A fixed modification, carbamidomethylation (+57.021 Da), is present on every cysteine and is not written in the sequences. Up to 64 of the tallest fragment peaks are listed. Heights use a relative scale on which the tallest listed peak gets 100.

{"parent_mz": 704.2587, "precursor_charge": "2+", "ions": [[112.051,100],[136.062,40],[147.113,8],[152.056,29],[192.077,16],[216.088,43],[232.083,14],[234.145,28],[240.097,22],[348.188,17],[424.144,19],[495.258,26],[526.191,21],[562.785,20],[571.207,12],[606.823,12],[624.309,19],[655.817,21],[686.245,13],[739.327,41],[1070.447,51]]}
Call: [-17.0265]-QQDS[+79.9663]FDEFNSK
How sure: 0.99
Modifications: cyclisation to pyroglutamate on the N-terminus and phosphorylation on S4; Calculated mass: 1406.5028 Da; Share of listed intensity explained: 39%; Bond coverage: 6 of 10; Protein match: ENTH domain-containing protein (A0A913Y584); Protein's organism: Exaiptasia diaphana; Residues the ladder does not order: Q1-Q2, D3-F5, D6-E7
What each peak is: y9-H3PO4 1070.447; y6 739.327; y2 234.145; y4 495.258; b2 240.097; b4-H3PO4 424.144; y3 348.188; b6-H3PO4 686.245; y1 147.113

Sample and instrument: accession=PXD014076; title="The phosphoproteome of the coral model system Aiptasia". The sample analysed here came from Exaiptasia diaphana. Experimental condition: material: whole anemones; extract: TiO2 phosphopeptide enrichment after high pH fractionation. Protease used: trypsin. Peaks come from MaxQuant's processed lists, in which most multiply charged fragments are given as 1+.